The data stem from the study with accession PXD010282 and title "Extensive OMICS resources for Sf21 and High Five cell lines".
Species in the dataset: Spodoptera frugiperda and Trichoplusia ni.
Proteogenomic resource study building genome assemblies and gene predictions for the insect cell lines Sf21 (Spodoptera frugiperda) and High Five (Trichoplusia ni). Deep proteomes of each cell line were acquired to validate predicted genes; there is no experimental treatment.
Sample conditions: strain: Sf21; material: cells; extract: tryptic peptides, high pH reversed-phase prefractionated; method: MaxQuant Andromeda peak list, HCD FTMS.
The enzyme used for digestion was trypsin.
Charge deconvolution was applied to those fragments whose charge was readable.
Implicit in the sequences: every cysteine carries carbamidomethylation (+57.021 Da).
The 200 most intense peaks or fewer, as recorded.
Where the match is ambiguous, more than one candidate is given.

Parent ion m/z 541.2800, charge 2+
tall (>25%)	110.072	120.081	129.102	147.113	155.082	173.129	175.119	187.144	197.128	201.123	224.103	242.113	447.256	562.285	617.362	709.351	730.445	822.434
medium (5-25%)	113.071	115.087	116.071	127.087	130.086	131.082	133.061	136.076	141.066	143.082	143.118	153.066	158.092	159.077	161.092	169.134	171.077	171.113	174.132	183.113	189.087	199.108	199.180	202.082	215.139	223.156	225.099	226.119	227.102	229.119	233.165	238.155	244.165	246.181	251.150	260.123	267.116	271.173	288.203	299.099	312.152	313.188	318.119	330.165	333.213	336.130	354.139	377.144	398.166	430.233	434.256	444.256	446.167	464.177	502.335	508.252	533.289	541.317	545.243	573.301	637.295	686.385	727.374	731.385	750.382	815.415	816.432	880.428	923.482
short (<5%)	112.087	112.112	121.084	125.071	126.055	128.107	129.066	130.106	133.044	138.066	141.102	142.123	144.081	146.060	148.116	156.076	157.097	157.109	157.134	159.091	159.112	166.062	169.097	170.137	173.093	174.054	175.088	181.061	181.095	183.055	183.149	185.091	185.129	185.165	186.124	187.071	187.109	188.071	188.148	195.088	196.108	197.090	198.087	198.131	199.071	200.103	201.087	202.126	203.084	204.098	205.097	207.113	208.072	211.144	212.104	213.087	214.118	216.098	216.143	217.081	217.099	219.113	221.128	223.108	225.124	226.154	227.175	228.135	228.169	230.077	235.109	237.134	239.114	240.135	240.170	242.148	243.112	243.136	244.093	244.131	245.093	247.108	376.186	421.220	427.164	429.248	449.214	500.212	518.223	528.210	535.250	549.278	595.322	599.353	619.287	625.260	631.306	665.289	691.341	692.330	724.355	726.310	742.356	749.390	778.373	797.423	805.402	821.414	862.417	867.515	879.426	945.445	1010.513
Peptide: ASTLFDNSVK
Estimated probability: 99%
Other contenders: n/a
Modified residues: none; Intensity explained: 28%; Neutral mass: 1080.545 Da
Labelled peaks:
120.08: immonium F
121.08: immonium F 13C
129.10: y1-H2O
130.09: y1-NH3
130.11: y1-H2O 13C
131.08: a2
141.07: b2-H2O
147.11: y1
148.12: y1 13C
159.08: b2
228.17: y2-H2O
242.11: b3-H2O
246.18: y2
260.12: b3
333.21: y3
376.19: int LFD
377.14: int FDN
429.25: y4-H2O
430.23: y4-NH3
447.26: y4
464.18: int FDNS
562.29: y5
691.34: y6-H2O
692.33: y6-NH3
709.35: y6
805.40: y7-NH3
822.43: y7
923.48: y8
1010.51: y9